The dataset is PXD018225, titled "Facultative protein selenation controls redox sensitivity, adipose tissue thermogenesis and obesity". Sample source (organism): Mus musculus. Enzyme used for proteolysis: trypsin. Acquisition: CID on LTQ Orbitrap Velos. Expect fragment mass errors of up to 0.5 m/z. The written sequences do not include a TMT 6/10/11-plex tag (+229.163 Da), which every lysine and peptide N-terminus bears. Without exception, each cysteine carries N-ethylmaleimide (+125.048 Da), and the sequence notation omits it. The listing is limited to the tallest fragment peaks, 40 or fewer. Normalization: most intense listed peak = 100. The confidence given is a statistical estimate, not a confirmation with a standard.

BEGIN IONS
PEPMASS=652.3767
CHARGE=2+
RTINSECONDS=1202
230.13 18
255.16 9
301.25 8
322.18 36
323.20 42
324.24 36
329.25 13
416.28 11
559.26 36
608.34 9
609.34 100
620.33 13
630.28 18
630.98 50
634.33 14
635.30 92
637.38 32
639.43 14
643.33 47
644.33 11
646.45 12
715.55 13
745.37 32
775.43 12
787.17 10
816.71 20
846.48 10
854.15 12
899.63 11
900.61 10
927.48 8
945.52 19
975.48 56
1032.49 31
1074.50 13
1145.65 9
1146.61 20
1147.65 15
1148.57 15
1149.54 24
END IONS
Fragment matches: y(5) at 559.26, y(7) +SE at 775.43, y(9) +SI at 975.48, b(1) +V at 329.25, b(2) +S at 416.28, b(5) +ISE at 745.37, b(6) +T at 846.48, b(7) +V at 945.52, b(8) +S at 1032.49, y(2)-NH3 at 255.16, b(7)-H2O at 927.48, a(1) at 301.25, prec-H2O++ at 643.33
Assignment: VSISETVSPR [99%]
Modifications: only the fixed ones | Elemental formula: C53[13C]4H99N14[15N]O19 | Calculated monoisotopic mass: 1302.7346 Da | Explained intensity: 30% | Bonds covered: 7 of 9 | Protein's organism: Mus musculus | Neutral mass: 1302.739 Da | Order not shown by the fragments: S4-E5, P9-R10